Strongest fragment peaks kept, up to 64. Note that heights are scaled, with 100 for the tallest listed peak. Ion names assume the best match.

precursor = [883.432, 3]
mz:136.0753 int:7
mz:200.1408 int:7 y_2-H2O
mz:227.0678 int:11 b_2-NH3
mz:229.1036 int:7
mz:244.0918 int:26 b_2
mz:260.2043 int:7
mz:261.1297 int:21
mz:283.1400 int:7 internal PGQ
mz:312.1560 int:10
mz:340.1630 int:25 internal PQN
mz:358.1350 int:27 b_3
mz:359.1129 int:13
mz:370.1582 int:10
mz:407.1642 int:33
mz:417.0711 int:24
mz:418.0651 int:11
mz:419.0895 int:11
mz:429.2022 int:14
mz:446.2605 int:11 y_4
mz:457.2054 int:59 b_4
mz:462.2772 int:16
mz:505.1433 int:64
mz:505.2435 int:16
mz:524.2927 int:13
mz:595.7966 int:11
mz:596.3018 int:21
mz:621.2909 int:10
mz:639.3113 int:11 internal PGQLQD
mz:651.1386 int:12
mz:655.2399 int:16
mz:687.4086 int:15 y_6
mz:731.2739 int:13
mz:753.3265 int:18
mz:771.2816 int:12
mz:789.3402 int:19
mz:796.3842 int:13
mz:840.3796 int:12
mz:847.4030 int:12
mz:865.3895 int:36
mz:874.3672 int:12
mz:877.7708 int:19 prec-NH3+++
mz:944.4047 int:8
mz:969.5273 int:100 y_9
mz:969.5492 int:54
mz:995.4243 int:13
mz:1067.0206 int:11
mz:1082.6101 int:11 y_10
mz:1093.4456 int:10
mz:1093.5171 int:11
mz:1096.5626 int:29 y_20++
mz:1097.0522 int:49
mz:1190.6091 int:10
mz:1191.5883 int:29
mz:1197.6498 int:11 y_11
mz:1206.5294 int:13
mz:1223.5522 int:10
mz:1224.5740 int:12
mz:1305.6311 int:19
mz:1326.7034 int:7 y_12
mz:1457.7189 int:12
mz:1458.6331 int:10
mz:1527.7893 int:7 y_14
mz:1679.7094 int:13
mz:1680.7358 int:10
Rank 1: DQNVPQNPEVSNEDLPGQLQDLAK (prob. 90%)
Chemical formula: C111H178N32O43; Calculated monoisotopic mass: 2647.2726 Da; Intensity explained: 33%; Backbone bonds with an ion: 10 of 23; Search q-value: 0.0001; Observed mass: 2647.274 Da

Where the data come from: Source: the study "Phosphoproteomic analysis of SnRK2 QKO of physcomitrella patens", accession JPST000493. The sample: organism: Physcomitrella patens. Protease: trypsin. Mass spectrometer: TripleTOF 5600.